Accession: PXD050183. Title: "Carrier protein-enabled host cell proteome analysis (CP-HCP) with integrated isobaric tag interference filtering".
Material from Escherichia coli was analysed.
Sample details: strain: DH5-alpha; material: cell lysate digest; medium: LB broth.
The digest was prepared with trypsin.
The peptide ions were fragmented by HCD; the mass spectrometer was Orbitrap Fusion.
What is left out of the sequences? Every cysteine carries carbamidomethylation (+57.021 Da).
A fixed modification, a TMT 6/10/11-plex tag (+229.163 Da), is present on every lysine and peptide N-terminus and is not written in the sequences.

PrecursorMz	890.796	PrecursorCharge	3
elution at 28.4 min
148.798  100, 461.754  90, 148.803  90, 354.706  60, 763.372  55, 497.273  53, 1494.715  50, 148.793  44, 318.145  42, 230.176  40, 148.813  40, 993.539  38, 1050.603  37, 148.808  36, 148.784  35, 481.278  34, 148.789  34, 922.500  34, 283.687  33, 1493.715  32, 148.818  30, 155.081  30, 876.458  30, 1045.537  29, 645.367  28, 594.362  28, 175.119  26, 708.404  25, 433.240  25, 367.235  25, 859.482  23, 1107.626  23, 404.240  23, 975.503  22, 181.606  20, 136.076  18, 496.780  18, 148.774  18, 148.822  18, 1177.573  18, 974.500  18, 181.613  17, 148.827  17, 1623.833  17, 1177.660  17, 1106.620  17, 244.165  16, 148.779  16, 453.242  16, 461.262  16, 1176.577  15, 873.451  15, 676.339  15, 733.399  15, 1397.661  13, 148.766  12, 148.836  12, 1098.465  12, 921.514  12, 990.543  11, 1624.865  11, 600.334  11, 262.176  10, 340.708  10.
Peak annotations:
y1 175.119
y5 645.367
y7 873.451
y8 974.500
y9 1045.537
y10 1176.577
y13 1493.715
b1 367.235
b2 481.278
b3 594.362
b4 708.404
b4²⁺ 354.706
b5²⁺ 404.240
b6 922.500
b6²⁺ 461.754
b7 993.539
b7²⁺ 497.273
b8 1106.620
b9 1177.660
b6-NH3²⁺ 453.242
b7-H2O 975.503
int. PGY 318.145
immonium Y 136.076
y10 isotope 1177.573
y13 isotope 1494.715
Best match: HNINVN[Deamidated]AIAPGYMATNNTQQLR 99%
Mods: deamidation on N6 | Elemental formula: C111[13C]4H185N34[15N]O36S | Calculated mass: 2669.3547 Da | Matched intensity: 43% | Bond coverage: 15 of 21 | Order not fixed by the main ion series: P10-Y12, T18-L21